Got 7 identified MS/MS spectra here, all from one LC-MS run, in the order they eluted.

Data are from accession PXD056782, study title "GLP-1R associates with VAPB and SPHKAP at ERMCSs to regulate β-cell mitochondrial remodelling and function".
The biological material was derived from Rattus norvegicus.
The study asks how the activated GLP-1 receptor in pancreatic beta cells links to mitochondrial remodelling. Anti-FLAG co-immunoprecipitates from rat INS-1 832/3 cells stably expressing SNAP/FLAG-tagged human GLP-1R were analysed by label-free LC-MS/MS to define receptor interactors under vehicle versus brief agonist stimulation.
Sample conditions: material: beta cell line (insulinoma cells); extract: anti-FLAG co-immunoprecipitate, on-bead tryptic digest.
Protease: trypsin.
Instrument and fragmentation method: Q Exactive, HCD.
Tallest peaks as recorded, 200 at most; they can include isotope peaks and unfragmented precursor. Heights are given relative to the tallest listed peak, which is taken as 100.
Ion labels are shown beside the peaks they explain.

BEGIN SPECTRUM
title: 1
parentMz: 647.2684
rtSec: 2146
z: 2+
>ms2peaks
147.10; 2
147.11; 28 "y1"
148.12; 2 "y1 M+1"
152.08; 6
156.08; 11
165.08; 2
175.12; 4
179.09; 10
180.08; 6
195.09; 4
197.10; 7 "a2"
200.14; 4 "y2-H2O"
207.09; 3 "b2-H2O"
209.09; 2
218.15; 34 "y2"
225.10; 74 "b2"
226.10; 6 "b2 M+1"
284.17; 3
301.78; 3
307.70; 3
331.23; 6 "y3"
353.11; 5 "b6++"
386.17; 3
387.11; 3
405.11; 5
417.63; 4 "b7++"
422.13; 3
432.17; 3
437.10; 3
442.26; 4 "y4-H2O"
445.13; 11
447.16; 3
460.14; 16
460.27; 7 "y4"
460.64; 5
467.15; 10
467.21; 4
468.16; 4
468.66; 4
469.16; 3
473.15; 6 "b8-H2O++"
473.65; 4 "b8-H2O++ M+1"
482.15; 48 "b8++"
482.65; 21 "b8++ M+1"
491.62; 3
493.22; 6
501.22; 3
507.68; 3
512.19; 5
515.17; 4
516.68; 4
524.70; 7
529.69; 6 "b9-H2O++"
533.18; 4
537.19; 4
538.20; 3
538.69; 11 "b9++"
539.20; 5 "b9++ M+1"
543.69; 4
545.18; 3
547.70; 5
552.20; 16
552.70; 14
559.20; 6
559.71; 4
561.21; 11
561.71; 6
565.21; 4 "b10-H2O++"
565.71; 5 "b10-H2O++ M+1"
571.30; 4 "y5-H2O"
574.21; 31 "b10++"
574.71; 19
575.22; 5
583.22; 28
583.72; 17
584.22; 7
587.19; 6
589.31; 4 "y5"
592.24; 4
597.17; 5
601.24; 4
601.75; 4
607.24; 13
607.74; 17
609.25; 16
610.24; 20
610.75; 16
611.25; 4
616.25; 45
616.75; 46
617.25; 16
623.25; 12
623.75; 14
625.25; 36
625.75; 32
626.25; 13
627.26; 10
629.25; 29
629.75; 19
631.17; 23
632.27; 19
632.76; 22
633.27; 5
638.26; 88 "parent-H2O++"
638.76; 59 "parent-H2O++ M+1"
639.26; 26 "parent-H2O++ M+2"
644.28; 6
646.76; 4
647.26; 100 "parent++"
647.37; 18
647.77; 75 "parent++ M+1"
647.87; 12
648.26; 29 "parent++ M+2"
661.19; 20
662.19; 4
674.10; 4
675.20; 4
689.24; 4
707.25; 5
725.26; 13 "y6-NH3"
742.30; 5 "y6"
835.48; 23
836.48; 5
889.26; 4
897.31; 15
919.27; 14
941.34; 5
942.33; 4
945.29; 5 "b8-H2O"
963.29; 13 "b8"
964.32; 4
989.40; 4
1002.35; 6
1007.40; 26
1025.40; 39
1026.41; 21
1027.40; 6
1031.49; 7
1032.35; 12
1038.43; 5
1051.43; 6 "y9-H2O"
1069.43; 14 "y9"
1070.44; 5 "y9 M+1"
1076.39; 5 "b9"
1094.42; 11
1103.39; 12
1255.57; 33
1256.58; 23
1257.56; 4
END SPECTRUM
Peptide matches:
1) HSPTEDEEIAK plus a calcium ion in place of two protons (+37.947 Da), site not determined [high, 90%]

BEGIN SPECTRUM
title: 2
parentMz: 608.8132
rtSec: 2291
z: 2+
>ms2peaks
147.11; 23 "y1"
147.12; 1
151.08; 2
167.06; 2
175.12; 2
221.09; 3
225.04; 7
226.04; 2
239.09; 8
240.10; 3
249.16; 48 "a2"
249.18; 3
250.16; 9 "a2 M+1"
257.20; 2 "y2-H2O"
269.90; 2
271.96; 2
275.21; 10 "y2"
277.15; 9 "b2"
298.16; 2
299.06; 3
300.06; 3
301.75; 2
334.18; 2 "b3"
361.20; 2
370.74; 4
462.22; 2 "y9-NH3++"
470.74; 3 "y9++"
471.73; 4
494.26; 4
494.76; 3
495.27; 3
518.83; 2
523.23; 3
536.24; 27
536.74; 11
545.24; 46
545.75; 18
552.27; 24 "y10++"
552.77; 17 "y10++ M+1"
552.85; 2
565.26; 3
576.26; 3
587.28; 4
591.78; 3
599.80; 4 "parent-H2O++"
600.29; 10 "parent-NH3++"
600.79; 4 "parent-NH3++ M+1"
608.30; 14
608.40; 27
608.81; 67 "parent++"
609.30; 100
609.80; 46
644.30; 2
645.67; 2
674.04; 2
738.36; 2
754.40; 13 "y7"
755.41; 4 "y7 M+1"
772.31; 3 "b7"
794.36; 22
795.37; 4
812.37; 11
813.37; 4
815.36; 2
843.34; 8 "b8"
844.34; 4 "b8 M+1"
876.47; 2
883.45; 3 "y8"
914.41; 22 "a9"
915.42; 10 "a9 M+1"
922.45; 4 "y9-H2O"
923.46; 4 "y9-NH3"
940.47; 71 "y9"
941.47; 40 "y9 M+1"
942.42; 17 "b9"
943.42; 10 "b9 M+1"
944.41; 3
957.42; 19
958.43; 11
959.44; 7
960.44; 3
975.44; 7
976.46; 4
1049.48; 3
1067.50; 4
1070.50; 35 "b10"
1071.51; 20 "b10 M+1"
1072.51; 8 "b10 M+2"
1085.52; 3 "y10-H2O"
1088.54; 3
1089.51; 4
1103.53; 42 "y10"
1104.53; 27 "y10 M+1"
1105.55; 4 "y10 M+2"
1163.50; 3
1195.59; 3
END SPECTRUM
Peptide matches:
1) IYGESAEAVKK and a sodium ion in place of a proton (+21.982 Da), position not fixed by the fragments [high, 90%]

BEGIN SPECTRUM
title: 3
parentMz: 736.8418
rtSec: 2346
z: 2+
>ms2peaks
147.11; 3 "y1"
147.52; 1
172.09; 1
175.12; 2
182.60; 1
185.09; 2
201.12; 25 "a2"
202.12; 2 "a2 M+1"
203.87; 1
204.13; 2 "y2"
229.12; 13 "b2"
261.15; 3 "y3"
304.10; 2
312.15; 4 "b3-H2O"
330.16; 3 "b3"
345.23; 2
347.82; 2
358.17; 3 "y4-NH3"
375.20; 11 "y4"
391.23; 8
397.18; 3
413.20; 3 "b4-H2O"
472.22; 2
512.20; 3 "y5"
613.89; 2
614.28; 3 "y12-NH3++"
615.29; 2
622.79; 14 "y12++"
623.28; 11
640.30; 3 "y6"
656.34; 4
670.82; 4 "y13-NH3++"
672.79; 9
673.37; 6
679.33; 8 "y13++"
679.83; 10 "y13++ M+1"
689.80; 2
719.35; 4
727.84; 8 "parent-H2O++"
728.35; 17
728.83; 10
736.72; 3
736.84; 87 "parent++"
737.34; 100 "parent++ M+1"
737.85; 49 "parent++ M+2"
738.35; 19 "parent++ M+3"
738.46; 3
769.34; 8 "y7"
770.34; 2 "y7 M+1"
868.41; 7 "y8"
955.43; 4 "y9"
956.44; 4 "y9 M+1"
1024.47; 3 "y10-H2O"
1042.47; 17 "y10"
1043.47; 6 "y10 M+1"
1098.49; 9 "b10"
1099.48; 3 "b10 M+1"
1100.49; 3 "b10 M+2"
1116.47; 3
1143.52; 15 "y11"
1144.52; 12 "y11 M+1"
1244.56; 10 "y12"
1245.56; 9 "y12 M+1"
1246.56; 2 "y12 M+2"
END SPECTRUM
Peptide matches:
1) DLTTSSVEKDNGGK + a sodium ion in place of a proton (+21.982 Da) (site open) [high, 90%]

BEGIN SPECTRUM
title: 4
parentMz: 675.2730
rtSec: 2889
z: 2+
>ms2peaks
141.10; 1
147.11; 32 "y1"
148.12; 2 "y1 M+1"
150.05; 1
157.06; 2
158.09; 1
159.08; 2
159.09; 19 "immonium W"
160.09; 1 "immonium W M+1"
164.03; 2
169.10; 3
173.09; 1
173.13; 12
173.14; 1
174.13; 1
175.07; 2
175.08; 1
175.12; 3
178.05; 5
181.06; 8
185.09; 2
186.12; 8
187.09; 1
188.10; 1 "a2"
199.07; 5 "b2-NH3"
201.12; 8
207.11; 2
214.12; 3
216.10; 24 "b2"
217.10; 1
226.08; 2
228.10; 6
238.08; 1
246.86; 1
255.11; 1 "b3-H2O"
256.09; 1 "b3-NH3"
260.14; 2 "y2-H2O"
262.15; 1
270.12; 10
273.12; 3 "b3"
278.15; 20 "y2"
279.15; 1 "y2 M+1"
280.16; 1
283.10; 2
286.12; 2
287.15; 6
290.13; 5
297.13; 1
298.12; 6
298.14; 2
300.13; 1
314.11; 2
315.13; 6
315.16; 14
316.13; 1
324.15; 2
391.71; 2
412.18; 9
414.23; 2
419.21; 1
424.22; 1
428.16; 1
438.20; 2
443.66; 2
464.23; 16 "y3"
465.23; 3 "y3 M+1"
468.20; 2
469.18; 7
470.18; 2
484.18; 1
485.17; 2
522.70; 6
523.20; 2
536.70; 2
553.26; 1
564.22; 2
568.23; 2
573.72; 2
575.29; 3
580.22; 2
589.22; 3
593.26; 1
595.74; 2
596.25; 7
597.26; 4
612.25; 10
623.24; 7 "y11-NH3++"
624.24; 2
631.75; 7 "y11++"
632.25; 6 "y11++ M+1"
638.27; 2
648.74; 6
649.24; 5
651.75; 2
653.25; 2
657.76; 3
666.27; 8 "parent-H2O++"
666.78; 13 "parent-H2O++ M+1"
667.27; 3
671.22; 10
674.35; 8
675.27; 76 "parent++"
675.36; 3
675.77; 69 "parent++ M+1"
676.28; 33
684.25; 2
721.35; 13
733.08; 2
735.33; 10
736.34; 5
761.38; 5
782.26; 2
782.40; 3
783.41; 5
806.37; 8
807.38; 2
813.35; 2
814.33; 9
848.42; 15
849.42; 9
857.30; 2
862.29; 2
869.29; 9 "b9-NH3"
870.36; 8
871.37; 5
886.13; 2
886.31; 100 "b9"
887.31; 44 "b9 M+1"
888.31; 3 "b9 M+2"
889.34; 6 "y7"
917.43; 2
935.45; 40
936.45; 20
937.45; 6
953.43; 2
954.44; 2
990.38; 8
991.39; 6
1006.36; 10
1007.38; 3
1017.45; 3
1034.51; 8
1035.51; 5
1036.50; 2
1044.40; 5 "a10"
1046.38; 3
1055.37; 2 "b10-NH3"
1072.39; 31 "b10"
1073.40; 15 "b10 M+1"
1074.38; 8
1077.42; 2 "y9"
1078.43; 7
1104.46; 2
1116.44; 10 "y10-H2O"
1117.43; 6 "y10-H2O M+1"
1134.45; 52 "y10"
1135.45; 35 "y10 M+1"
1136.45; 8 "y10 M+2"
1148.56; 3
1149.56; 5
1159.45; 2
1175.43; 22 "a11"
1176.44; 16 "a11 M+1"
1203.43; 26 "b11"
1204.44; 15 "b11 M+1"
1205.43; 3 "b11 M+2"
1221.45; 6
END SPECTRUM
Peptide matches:
1) SQGSTSNSDWMK, carrying a sodium ion in place of a proton (+21.982 Da) at an undetermined site [high, 90%]

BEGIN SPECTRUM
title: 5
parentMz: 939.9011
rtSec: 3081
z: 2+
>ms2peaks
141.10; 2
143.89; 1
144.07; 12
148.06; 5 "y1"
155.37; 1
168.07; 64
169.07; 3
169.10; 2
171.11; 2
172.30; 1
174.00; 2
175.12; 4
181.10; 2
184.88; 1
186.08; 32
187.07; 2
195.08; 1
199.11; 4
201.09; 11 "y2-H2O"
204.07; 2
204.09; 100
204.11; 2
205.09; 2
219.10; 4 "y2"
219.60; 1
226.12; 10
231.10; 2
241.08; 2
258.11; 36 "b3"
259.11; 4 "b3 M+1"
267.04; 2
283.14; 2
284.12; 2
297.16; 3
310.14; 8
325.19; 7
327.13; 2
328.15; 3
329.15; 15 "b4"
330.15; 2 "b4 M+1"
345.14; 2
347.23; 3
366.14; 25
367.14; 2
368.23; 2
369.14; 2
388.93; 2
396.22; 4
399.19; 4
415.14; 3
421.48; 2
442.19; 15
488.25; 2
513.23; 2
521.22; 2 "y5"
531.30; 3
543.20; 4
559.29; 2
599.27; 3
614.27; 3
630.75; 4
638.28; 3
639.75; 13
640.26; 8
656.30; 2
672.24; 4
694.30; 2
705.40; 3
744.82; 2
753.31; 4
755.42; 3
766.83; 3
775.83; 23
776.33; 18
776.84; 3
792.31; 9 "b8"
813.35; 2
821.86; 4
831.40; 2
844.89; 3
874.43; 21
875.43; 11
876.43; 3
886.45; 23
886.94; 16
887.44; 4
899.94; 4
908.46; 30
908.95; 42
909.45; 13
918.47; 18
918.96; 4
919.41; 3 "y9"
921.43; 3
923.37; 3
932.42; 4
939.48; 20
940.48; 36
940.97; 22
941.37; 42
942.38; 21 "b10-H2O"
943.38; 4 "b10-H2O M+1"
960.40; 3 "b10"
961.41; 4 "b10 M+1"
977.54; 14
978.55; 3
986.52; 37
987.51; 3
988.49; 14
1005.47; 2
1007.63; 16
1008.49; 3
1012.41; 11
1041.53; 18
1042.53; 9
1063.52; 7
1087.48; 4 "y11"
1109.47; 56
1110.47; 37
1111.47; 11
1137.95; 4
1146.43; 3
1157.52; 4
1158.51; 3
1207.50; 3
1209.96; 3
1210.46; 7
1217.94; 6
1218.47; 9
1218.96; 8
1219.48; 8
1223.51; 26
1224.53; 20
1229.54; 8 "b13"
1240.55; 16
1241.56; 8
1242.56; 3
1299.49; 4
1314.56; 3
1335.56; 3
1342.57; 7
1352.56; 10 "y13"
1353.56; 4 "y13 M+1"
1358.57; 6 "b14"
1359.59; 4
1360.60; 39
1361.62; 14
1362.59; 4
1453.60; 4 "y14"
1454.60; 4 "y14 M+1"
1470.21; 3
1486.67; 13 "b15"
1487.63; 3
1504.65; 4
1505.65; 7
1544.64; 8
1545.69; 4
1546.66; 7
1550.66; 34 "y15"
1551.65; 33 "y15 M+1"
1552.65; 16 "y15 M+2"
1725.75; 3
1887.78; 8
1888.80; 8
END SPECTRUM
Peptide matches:
1) AGEAPTENPAPATEQSSAE, carrying a sodium ion in place of a proton (+21.982 Da) at an undetermined site [high, 90%]

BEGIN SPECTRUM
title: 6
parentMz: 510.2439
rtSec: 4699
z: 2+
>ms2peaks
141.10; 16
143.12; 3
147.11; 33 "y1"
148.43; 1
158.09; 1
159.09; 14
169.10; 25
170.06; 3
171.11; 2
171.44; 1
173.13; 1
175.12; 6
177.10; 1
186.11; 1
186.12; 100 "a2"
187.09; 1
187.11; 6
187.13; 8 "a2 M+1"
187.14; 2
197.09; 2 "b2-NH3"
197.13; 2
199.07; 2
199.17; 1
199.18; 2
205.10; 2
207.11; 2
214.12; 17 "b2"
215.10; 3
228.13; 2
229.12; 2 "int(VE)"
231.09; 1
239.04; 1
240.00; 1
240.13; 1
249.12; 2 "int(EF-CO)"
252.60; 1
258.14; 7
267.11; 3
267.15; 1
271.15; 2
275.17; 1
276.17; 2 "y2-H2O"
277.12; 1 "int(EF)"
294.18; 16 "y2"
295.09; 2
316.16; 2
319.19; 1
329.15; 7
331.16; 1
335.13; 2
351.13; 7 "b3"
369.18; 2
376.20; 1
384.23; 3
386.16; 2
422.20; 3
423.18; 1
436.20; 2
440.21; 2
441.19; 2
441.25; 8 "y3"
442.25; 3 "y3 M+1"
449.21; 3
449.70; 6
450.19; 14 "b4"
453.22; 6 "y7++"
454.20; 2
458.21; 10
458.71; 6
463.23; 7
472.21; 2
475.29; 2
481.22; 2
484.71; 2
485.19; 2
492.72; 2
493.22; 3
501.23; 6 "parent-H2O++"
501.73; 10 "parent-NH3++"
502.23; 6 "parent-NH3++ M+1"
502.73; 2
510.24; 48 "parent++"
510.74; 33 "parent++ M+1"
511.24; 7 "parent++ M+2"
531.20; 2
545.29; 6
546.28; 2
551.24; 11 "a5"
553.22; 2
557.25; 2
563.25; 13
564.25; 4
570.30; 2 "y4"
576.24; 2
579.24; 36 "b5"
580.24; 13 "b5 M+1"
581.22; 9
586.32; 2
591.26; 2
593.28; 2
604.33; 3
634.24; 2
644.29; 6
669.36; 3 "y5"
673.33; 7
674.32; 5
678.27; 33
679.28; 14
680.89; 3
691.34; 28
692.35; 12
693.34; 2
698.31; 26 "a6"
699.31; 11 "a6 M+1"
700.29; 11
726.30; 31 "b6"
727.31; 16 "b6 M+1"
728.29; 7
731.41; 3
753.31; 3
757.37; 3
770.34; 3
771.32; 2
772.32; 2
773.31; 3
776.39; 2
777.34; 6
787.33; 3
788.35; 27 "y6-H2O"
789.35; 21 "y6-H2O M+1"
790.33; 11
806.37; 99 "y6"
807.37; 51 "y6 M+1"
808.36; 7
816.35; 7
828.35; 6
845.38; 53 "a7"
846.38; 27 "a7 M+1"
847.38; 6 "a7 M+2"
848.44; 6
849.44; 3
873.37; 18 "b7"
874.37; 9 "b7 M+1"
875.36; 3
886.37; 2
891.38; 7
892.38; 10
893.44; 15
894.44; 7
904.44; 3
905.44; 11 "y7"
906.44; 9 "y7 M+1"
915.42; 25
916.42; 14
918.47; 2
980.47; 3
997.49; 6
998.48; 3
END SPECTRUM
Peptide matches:
1) NVDVEFFK and a sodium ion in place of a proton (+21.982 Da), position not fixed by the fragments [high, 90%]

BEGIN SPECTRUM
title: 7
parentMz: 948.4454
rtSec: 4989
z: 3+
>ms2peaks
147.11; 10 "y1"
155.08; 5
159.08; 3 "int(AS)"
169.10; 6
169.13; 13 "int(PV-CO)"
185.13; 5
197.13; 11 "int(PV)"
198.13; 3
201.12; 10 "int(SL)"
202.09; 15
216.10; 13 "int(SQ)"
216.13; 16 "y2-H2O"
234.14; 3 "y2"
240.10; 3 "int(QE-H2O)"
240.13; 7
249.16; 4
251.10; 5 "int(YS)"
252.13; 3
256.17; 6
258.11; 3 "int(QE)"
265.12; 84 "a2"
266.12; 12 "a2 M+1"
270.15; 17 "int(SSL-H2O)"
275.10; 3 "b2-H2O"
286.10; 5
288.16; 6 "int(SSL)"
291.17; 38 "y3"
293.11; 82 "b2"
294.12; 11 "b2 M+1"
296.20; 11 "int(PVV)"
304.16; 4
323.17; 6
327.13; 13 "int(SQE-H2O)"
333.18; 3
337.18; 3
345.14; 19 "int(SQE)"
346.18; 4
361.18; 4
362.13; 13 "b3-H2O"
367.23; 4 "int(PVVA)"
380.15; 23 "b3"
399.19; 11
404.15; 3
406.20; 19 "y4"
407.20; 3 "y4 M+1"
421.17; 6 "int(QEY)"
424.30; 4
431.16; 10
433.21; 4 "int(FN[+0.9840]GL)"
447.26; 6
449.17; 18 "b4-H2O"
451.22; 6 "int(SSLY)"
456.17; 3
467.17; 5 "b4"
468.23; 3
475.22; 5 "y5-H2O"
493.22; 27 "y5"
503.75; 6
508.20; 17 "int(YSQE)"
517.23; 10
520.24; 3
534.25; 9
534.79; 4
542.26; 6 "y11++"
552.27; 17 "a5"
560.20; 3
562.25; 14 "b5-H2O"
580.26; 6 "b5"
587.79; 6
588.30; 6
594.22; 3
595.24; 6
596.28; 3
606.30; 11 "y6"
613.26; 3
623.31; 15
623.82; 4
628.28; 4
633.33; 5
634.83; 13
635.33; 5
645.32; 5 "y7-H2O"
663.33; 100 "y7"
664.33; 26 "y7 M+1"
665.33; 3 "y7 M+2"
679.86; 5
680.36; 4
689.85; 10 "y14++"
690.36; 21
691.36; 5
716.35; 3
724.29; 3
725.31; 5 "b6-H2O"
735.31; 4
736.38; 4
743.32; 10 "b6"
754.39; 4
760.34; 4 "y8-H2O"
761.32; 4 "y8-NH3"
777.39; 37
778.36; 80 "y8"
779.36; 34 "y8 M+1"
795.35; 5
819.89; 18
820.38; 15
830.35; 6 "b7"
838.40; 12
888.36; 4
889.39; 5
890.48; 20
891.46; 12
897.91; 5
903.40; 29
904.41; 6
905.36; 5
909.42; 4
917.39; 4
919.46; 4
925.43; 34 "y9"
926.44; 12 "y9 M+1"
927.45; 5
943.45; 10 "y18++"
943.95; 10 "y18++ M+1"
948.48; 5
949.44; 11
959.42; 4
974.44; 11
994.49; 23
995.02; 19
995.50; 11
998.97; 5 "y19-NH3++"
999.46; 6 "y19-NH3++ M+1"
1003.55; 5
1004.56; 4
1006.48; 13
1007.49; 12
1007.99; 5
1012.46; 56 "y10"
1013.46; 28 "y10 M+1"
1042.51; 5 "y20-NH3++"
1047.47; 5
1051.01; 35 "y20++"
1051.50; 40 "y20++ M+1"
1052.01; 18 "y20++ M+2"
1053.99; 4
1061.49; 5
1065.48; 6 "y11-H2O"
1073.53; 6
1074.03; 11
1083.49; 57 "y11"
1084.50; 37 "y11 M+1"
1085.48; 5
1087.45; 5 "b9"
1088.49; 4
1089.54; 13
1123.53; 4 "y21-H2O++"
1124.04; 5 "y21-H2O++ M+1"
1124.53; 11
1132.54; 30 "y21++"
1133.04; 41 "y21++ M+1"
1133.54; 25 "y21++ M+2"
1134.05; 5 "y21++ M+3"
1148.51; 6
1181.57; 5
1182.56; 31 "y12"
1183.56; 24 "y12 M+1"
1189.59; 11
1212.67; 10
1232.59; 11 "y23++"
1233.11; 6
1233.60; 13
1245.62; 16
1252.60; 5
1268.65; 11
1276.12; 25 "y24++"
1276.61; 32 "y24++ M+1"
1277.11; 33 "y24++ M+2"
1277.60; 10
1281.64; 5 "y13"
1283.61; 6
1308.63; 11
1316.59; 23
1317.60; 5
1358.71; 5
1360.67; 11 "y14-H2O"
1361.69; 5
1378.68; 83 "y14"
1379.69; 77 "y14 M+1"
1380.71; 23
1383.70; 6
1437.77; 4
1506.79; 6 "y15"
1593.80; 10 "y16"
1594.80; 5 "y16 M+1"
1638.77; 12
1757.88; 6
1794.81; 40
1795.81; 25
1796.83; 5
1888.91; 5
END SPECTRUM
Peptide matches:
1) YESSLYSQEYSKPVVASFN[+0.9840]GLSDGSK [very high, 99%]
Error: -1.5 ppm; Intensity explained: 65%; Order not fixed by the main ion series: Y1-E2